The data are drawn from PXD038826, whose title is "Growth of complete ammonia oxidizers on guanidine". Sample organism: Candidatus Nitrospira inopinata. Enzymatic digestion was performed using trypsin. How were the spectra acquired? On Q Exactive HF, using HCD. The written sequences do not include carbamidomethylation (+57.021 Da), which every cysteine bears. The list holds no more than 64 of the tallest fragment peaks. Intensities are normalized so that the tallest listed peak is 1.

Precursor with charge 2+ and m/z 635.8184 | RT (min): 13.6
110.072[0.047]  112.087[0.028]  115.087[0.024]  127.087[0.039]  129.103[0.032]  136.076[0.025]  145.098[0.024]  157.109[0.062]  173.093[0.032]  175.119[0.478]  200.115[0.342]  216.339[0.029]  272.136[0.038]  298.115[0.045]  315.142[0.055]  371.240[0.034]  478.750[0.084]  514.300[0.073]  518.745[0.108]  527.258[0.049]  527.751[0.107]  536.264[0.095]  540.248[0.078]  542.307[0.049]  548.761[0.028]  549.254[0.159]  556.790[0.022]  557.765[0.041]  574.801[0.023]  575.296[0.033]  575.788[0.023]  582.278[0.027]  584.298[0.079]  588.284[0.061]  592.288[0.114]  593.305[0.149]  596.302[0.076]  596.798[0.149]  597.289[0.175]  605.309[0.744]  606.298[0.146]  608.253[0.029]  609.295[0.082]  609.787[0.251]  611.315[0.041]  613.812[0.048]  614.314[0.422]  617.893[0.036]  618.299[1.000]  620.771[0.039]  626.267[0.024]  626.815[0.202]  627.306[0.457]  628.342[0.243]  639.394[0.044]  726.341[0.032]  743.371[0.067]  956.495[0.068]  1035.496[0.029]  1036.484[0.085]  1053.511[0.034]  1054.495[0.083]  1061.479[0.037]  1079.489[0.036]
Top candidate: (carb)-RDGRDNPLER, probability 90%
Modified residues: carbamylation on the N-terminus | Chemical formula: C49H83N21O19 | Matched intensity: 38% | Source protein: Peptidyl-prolyl cis-trans isomerase (ppiB, A0A0S4KTT3) | Protein positions: 151-160 | Organism: Candidatus Nitrospira | Observed mass: 1269.622 Da | Residues the ladder does not order: G3-R4, P7-E9
What each peak is:
imm. R-NH3	112.087
y1-H2O	157.109
y1	175.119
b1	200.115
b2-NH3	298.115
b2	315.142
y8 2+	478.750
y4	514.300
y9-H2O 2+	527.258
y9-NH3 2+	527.751
y9 2+	536.264
b9-NH3 2+	540.248
b9 2+	548.761
y5-NH3	611.315
b5-NH3	626.267
precursor-H2O 2+	626.815
precursor-NH3 2+	627.306
y5	628.342
y6-NH3	726.341
y6	743.371
y8	956.495
y9-H2O	1053.511
y9-NH3	1054.495
b9-NH3	1079.489